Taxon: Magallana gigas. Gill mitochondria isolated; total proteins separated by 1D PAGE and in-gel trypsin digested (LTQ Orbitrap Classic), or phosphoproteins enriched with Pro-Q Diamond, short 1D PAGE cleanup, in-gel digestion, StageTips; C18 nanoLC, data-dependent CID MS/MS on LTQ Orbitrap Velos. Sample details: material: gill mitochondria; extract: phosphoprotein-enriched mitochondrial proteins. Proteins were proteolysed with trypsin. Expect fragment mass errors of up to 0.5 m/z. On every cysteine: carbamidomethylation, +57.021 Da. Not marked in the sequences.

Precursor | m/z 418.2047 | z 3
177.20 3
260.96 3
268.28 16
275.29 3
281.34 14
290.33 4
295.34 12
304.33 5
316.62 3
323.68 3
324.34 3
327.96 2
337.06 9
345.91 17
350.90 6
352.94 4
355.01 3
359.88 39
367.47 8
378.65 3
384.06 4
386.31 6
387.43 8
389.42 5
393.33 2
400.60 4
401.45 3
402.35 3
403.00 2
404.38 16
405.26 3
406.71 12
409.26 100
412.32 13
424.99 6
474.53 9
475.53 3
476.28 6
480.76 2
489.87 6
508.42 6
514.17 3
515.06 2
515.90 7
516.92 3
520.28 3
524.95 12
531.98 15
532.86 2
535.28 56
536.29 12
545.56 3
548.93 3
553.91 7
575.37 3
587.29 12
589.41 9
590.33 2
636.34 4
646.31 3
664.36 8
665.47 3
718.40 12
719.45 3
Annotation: 275.29 y2, 404.38 y3, 535.28 y4, 268.28 y4(2+), 664.36 y5, 524.95 y8(2+), 476.28 b4, 589.41 b5, 295.34 b5(2+), 718.40 b6, 359.88 b6(2+), 412.32 p-H2O(3+), 405.26 y3 M+1, 536.29 y4 M+1, 590.33 b5 M+1, 665.47 y5 M+1, 719.45 b6 M+1
Sequences that fit: {"GFRDLEMEQK": "very strong"}
Elemental formula: C53H85N15O18S | Theoretical neutral mass: 1251.5918 Da | Matched intensity: 40% | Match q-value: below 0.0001 | Observed mass: 1251.592 Da